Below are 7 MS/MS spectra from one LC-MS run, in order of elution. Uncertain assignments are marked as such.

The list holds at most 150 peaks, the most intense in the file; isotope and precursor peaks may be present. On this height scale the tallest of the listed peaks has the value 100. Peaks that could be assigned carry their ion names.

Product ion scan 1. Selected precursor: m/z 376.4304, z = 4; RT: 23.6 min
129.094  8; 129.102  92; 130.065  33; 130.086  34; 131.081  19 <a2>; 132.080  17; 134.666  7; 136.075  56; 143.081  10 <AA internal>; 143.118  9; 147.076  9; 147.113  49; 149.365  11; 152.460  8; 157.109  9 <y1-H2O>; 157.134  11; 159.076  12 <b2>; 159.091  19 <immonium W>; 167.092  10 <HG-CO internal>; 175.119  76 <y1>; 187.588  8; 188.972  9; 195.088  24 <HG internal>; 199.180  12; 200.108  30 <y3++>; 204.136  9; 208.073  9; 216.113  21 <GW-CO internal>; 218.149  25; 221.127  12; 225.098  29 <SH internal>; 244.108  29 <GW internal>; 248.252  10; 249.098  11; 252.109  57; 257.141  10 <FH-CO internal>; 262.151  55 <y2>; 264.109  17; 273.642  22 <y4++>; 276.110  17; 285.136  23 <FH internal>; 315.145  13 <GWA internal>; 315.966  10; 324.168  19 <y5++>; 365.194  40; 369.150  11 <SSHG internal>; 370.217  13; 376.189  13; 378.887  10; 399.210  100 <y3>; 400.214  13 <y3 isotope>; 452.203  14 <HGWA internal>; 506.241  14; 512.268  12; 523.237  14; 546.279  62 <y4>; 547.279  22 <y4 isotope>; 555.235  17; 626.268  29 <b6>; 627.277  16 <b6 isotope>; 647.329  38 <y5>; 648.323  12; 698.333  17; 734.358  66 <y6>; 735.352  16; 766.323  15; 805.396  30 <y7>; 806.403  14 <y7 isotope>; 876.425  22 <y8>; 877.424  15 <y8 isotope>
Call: ASSHGWAASTFHSR at M+1
P(correct): 0.99
Intensity explained: 54%

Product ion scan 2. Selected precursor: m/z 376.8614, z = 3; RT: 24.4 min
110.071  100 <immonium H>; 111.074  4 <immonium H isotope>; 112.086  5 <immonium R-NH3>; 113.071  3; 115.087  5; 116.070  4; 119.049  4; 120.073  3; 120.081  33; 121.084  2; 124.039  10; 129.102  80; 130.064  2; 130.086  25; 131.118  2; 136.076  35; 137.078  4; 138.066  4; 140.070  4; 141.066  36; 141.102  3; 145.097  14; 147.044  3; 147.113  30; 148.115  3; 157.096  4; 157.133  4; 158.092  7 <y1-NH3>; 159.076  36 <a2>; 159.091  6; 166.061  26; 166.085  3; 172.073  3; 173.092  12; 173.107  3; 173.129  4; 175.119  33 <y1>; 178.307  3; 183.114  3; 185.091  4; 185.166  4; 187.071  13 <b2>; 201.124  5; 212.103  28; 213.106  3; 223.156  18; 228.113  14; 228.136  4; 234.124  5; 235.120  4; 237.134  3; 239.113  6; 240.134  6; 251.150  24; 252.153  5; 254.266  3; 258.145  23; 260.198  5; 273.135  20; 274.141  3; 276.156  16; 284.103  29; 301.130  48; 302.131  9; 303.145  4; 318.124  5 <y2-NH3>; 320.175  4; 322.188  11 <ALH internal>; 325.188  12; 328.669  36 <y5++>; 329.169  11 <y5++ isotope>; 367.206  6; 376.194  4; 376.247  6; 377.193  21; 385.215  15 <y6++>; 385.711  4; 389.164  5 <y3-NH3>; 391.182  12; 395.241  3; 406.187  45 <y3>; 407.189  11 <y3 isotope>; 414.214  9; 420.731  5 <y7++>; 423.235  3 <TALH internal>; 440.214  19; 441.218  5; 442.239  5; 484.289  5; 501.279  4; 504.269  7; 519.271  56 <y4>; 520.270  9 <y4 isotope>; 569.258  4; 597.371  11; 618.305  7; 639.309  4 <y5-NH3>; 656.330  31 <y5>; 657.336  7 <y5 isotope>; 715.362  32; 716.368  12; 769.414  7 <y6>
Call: GETALHIAC(cam)R at M+1
P(correct): 0.99
Intensity explained: 35%

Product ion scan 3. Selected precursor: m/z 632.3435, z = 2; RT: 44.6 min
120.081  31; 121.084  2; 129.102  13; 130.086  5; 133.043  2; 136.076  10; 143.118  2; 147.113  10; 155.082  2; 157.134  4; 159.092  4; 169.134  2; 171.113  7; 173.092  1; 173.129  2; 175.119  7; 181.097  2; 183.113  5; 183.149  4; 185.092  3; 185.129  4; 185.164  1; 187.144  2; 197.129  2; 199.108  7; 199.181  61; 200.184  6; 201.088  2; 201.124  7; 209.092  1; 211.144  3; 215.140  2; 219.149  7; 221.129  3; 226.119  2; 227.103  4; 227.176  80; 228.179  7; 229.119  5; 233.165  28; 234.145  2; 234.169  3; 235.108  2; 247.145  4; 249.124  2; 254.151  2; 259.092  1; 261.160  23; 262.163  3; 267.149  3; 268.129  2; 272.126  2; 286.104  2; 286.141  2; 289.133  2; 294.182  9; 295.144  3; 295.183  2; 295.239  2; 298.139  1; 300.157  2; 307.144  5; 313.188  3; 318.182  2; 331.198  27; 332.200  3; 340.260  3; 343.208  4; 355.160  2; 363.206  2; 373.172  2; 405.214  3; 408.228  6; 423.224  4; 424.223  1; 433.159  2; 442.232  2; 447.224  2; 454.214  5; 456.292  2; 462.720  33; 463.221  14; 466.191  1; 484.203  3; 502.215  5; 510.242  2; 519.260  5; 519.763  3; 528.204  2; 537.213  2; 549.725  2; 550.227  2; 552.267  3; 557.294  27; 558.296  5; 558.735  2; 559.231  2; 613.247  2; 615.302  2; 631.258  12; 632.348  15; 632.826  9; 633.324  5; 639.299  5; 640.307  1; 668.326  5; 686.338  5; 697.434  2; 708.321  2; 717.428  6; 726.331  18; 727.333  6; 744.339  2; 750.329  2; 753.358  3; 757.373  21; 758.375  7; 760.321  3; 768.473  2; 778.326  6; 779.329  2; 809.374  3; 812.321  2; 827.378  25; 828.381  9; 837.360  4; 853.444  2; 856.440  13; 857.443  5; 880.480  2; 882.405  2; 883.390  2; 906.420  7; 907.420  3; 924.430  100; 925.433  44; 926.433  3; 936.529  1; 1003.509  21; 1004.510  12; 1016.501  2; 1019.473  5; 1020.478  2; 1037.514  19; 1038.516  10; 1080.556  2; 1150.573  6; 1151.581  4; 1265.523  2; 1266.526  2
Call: unassigned

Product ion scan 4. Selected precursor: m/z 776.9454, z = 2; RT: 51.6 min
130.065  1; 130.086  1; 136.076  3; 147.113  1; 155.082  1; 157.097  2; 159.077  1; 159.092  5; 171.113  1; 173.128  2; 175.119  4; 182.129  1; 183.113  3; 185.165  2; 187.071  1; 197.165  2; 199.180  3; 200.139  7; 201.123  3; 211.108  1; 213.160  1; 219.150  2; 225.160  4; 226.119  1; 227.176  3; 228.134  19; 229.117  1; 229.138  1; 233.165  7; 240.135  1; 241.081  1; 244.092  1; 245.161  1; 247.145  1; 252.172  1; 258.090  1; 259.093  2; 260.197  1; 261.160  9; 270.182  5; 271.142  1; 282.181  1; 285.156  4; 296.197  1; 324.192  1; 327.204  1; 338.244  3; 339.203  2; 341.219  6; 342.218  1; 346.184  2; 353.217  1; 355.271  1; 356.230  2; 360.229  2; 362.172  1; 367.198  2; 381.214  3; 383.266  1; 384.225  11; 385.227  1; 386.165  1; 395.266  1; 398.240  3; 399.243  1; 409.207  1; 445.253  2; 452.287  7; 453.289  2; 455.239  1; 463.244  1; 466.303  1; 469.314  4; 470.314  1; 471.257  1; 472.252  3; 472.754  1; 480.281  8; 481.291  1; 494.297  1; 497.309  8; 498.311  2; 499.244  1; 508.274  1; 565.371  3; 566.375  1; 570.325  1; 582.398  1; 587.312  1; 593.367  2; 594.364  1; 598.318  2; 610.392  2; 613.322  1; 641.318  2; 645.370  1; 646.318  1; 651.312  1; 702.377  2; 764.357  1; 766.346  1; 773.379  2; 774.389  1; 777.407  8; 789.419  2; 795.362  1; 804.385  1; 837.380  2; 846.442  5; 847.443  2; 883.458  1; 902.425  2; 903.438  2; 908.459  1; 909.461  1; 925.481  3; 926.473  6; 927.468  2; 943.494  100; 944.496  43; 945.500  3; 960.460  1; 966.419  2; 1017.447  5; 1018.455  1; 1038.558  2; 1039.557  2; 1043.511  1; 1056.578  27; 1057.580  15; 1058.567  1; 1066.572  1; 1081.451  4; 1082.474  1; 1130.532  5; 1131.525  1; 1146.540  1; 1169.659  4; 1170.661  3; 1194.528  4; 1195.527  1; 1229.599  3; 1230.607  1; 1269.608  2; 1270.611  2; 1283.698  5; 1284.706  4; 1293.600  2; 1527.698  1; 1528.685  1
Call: none found

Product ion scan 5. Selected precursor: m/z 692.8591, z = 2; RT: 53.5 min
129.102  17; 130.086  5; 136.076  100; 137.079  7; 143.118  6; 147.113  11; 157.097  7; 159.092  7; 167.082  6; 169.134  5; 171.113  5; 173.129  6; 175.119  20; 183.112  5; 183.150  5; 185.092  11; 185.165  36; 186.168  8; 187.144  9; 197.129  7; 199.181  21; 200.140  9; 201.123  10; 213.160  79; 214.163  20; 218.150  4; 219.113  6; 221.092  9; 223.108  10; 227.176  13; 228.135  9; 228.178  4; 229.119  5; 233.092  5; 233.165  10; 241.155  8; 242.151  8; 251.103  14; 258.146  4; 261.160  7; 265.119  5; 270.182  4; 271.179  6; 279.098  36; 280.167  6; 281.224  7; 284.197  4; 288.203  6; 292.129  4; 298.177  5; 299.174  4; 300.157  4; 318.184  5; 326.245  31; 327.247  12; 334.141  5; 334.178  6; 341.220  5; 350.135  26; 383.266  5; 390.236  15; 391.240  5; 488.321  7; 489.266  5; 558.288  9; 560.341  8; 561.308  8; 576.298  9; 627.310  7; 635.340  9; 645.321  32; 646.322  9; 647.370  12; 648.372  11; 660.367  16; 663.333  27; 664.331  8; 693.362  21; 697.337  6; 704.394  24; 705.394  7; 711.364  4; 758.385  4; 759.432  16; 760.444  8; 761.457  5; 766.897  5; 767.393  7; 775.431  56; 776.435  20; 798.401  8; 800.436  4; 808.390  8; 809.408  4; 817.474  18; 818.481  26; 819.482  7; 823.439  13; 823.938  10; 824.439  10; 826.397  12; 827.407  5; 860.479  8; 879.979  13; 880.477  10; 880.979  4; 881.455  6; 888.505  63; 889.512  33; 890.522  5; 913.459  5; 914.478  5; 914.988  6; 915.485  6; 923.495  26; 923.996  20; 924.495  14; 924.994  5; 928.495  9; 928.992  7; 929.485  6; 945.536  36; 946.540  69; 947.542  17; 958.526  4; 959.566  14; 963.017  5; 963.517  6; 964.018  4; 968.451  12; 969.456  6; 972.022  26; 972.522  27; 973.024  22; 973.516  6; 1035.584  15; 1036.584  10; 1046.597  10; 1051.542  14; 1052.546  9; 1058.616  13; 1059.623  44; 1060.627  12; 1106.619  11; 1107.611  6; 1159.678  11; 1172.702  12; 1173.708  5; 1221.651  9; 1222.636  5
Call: unknown

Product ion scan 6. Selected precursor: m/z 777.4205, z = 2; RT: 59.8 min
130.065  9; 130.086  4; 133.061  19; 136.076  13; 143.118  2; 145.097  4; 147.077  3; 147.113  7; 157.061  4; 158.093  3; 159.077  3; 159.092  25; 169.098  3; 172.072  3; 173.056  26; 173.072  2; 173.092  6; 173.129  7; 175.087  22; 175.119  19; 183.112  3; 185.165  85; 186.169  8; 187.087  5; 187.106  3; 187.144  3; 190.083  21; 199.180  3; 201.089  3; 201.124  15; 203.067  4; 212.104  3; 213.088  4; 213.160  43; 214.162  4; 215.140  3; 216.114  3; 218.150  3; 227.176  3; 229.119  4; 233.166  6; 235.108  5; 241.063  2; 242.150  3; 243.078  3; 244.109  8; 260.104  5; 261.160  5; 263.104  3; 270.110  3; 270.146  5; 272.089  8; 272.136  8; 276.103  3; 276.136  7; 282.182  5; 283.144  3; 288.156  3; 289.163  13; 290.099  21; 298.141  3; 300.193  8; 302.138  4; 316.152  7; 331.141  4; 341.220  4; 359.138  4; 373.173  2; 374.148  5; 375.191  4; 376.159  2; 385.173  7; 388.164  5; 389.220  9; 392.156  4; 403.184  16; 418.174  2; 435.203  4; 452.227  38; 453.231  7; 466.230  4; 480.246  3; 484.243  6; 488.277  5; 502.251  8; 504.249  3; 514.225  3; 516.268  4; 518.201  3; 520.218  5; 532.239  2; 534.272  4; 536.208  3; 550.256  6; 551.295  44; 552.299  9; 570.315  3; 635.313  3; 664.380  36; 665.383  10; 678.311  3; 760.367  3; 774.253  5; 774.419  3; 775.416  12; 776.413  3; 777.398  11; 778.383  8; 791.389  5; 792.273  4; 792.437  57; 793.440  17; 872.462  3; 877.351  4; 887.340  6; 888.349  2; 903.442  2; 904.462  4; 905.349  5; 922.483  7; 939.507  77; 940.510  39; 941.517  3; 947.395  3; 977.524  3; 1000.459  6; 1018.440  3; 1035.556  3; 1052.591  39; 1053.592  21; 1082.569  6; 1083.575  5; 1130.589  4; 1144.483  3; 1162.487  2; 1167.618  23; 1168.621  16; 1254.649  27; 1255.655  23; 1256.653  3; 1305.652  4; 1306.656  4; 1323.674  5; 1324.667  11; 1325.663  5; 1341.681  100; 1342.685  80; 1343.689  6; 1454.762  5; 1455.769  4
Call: unassigned

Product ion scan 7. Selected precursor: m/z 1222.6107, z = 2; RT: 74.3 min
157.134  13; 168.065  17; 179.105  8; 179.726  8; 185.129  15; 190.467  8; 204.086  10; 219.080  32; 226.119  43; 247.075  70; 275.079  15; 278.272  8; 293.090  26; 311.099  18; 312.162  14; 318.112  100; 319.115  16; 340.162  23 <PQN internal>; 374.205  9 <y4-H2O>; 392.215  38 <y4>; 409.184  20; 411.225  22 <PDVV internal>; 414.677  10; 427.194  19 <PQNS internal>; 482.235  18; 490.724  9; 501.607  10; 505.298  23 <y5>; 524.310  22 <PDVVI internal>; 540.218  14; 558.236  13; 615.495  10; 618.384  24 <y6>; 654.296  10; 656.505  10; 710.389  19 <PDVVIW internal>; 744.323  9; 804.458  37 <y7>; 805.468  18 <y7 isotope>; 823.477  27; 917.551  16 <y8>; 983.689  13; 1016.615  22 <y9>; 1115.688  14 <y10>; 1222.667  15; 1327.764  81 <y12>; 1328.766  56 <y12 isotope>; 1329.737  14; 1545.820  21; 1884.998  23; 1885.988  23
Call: DISVEPQNSM(ox)PDVVIWLISGTK
P(correct): 0.85
Intensity explained: 39%

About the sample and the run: Recorded for this sample: organism: Meandrina meandrites; material: coral nubbin (tissue with skeleton). The protease used was trypsin. What were the spectra measured on? Orbitrap Fusion Lumos.